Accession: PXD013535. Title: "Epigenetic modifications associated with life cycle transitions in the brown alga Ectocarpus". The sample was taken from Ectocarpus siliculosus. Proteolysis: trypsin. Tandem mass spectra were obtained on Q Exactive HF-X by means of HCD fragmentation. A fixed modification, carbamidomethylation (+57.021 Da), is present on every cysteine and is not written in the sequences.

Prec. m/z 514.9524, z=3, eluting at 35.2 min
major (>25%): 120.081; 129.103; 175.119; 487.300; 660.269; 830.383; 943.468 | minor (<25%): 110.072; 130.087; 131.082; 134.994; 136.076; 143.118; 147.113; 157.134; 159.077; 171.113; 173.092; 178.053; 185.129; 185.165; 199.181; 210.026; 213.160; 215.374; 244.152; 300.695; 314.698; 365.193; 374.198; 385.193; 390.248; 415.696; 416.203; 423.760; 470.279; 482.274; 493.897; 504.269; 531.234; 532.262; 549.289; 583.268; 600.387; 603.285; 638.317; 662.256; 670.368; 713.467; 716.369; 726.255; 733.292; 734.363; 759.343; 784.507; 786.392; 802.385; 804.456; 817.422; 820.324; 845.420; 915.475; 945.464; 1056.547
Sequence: RVCDEVAIIPSKR
Posterior probability: 99%
PTMs: only the fixed ones
Elemental formula: C65H115N21O20S
Monoisotopic mass: 1541.8348 Da
Matched intensity: 51%
Bonds covered: 9 of 12
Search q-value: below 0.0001
Source protein: 40S ribosomal protein S17 (Esi_0035_0049, D7FYT5)
Protein positions: 32-44
Observed mass: 1541.835 Da
Order taken from the database: R1-C3, S11-K12
Fragment matches: 487.30 [y4], 830.38 [b7], 943.47 [b8], 660.27 [b5], 175.12 [y1], 600.39 [y5], 759.34 [b6], 244.15 [y4^2+], 784.51 [y7], 713.47 [y6], 157.13 [internal AI-CO], 531.23 [b4], 185.13 [internal AI], 915.48 [a8], 470.28 [y4-NH3], 390.25 [y3], 415.70 [b7^2+], 300.70 [y5^2+], 802.39 [a7], 416.20 [b3], 143.12 [internal VA-CO], 171.11 [internal VA], 1056.55 [b9]